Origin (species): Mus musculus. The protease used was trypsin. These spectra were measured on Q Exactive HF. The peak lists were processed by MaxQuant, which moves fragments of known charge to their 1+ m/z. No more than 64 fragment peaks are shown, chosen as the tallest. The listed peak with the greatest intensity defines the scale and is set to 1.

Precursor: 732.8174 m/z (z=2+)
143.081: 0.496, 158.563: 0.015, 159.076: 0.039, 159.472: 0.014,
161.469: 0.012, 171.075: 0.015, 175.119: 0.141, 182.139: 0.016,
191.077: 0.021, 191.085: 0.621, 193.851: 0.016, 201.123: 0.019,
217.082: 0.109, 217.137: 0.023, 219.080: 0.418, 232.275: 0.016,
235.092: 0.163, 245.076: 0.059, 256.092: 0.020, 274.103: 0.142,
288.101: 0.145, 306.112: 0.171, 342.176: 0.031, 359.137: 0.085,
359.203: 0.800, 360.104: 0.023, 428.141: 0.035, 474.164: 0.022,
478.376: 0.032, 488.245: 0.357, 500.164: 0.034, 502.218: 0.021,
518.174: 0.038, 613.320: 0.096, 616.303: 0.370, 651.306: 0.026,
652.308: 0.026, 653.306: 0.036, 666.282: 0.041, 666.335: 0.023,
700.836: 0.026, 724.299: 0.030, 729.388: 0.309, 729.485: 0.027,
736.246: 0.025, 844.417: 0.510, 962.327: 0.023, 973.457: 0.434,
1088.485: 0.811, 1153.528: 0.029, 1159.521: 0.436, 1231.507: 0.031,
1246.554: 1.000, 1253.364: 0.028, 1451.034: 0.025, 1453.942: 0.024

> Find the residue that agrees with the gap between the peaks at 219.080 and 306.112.
The distance between the peaks is 87.032, which fits the residue mass of serine (S), 87.032.

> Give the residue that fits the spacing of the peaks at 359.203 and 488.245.
The separation is 129.042, consistent with glutamate (E) at residue mass 129.043.

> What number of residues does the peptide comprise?
13 residues long.

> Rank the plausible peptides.
SMSADEDLQEPSR
Estimated probability: 99%
Other candidates: none

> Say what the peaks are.
1246.554 (y(11)), 1088.485 (y(9)), 359.203 (y(3)), 191.085 (a(2)), 844.417 (y(7)), 1159.521 (y(10)), 973.457 (y(8)), 219.080 (b(2)), 616.303 (y(5)), 488.245 (y(4)), 729.388 (y(6)), 306.112 (b(3)), 288.101 (b(3)-18), 274.103 (int SAD), 175.119 (y(1)), 217.082 (int DE-28), 359.137 (b(4)-18), 245.076 (int DE), 159.076 (int SA), 342.176 (y(3)-17), 724.299 (parent-17^2), 736.246 (b(7)), 360.104 (int DED), 474.164 (b(5)-18), 256.092 (int SAD-18)